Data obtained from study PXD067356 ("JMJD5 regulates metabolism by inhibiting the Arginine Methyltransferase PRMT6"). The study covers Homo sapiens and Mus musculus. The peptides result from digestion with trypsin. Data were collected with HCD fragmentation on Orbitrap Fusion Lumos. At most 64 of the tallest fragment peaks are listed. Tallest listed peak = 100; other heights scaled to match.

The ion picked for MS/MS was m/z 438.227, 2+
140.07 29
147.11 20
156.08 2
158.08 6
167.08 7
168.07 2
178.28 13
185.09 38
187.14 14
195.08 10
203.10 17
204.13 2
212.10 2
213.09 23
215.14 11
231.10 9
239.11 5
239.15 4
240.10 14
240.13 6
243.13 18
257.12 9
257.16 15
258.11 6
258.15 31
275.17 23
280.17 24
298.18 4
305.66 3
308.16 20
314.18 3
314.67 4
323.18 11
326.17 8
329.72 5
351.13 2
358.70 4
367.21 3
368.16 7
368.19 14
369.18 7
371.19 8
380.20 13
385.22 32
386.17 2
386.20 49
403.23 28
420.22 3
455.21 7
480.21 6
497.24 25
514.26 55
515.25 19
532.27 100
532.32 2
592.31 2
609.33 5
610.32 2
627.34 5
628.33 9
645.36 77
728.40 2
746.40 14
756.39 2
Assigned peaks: 147.11: y1, 275.17: y2, 403.23: y3, 532.27: y4, 645.36: y5, 323.18: y5 2+, 746.40: y6, 231.10: b2, 257.16: y2-H2O, 258.15: y2-NH3, 385.22: y3-H2O, 386.20: y3-NH3, 514.26: y4-H2O, 515.25: y4-NH3, 627.34: y5-H2O, 628.33: y5-NH3, 314.18: y5-H2O 2+, 314.67: y5-NH3 2+, 728.40: y6-H2O, 213.09: b2-H2O, 326.17: b3-H2O, 455.21: b4-H2O, 203.10: a2, 187.14: int TL-CO, 215.14: int TL, 240.10: int EQ-H2O, 243.13: int LE, 257.12: int QQ, 258.11: int EQ, 368.16: int EQQ-H2O, 371.19: int LEQ, 386.17: int EQQ
Assignment: ETLEQQK
Estimated probability: 99%
Molecular formula: C36H62N10O15
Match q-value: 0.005
Residues the ladder does not order: none